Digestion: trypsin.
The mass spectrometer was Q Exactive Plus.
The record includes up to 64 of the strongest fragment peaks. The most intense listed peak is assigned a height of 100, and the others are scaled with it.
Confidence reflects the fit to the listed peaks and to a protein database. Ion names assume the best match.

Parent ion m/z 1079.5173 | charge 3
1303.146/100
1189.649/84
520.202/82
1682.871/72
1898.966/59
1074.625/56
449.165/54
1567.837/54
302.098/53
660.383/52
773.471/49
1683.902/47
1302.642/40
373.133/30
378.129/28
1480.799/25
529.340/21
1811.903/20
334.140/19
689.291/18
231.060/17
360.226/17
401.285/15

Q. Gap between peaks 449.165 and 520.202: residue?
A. The gap amounts to 71.037; the matching residue is alanine (A) at residue mass 71.037.

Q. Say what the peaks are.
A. 231.060 -> int DD, 302.098 -> int DDA, 334.140 -> b3+, 378.129 -> int FDD, 401.285 -> y3+, 449.165 -> b4+, 520.202 -> b5+, 529.340 -> y4+, 660.383 -> y5+, 773.471 -> y6+, 1074.625 -> y9+, 1189.649 -> y10+, 1302.642 -> y22++, 1303.146 -> y22++ isotope, 1480.799 -> y12+, 1567.837 -> y13+, 1682.871 -> y14+, 1811.903 -> y15+, 1898.966 -> y16+

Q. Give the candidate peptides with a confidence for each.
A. AFDDAITEFDNVSEDSYKDSTLIMQLLR (confidence 99%)

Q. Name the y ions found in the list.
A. y3, y4, y5, y6, y9, y10, y12, y13, y14, y15, y16 and y22.

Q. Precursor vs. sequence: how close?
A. The error is +2.2 ppm relative to the theoretical m/z of 1079.5150.